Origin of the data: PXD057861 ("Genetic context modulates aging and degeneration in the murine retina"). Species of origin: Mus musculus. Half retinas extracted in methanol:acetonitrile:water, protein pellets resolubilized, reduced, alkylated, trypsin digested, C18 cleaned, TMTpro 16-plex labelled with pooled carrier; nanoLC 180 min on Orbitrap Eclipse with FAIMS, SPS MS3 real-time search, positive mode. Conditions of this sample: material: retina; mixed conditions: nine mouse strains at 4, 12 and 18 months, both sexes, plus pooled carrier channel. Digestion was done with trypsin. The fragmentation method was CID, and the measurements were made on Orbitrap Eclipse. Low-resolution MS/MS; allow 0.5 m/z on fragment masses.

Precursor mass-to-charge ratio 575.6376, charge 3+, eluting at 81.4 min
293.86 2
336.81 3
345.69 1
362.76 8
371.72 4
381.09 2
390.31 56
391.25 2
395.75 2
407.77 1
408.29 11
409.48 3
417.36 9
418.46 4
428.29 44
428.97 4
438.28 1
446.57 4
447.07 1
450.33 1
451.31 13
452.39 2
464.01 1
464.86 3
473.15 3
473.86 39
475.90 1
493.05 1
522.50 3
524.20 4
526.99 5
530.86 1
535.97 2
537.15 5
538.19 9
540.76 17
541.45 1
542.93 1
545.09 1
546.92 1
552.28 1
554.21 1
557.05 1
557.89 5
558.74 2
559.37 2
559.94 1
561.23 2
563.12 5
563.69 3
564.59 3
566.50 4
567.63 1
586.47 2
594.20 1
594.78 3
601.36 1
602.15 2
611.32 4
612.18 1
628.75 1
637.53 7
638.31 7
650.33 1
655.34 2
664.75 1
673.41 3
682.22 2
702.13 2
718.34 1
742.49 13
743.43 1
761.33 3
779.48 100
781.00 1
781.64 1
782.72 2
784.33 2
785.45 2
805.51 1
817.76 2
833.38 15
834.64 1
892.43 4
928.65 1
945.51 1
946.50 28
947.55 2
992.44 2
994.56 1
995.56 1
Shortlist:
  [TMTpro]-LPASC[Carbamidomethyl]LPASDSFR (confidence 0.99)
Modifications: a TMTpro tag on the N-terminus and carbamidomethylation on C5
Calculated mass: 1723.8888 Da
Share of listed intensity explained: 53%
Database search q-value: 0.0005
Protein: WD repeat-containing protein 7 (Wdr7, Q920I9)
Location: 285-297
Species: Mus musculus
Observed mass: 1723.891 Da
Assignments: 779.48 y7+; 390.31 y7++ or a1+; 473.86 b6++; 946.50 b6+; 833.38 b5+; 417.36 b5++; 526.99 y9++; 557.89 b8++; 892.43 y8+; 611.32 y5+; 524.20 y4+; 522.50 b7++; 673.41 b4+; 655.34 b4-H2O+; 682.22 y6+; 586.47 b3+; 947.55 b6+ iso1; 612.18 y5+ iso1